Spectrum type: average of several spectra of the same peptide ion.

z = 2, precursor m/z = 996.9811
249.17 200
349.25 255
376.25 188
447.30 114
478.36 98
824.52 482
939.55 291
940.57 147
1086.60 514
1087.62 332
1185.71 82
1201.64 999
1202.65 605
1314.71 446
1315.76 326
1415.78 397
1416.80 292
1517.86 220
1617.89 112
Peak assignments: y3 +SSR 349.25, y7 824.52, y8 +D 939.55, y9 +F 1086.60, y10 +D 1201.64, y11 +I 1314.71, y12 +T 1415.78, y14 +TT 1617.89, b3 +DIF 376.25, y8 M+1 940.57, y9 M+1 1087.62, y10 M+1 1202.65, y11 M+1 1315.76, y12 M+1 1416.80
Sequences that fit:
1. DIFTTTIDFDFNTISSR (very high)
Modifications: none
Molecular formula: C89H133N21O31
Bond coverage: 8 of 16
Order taken from the database: D1-F3, F11-I14, S15-R17

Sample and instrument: The sample derives from Zea mays. The method of fragmentation was HCD. MS2 resolution: low (0.5 m/z tolerance).